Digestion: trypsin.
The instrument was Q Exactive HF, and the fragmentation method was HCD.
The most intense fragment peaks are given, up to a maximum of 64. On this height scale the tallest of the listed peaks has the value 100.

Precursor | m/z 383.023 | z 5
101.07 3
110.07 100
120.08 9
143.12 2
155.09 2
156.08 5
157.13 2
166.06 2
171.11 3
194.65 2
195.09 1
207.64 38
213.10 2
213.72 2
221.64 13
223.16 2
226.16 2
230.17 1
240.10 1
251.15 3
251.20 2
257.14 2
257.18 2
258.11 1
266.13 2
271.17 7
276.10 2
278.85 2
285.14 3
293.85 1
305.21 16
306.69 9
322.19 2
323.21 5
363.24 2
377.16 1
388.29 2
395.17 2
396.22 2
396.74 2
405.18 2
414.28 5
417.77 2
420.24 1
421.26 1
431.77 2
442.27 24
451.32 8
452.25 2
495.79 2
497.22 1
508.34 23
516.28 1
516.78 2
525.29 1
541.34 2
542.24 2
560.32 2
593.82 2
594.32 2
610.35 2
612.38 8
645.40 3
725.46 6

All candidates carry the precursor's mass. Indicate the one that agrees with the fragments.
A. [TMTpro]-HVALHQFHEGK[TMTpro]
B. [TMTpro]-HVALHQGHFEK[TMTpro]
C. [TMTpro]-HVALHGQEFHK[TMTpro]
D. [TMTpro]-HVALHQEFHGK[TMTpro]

Select D ([TMTpro]-HVALHQEFHGK[TMTpro]).

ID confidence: 99%
Peak identities: 101.07 is imm Q, 110.07 is imm H, 120.08 is imm F, 143.12 is int VA-CO, 171.11 is int VA, 195.09 is int HG, 221.64 is b1²⁺, 223.16 is int LH-CO, 226.16 is y1²⁺, 240.10 is int QE-H2O, 251.15 is int LH, 257.14 is int FH-CO, 258.11 is int QE, 266.13 is int HQ, 271.17 is b2²⁺, 285.14 is int FH, 305.21 is tag ion, 306.69 is b3²⁺, 322.19 is int ALH, 323.21 is y3²⁺, 363.24 is b4²⁺, 377.16 is int HQE-H2O, 395.17 is int HQE, 396.22 is y7³⁺, 396.74 is y4²⁺, 405.18 is int QEF, 414.28 is a1, 421.26 is int VALH, 431.77 is b5²⁺, 442.27 is b1, 451.32 is y1, 452.25 is y5-H2O²⁺, 495.79 is b6²⁺, 508.34 is y2, 516.28 is y6-H2O²⁺, 516.78 is y6-NH3²⁺, 525.29 is y6²⁺, 541.34 is b2, 542.24 is int HQEF, 560.32 is b7²⁺, 593.82 is y7²⁺, 594.32 is y7²⁺ 13C, 612.38 is b3, 645.40 is y3, 725.46 is b4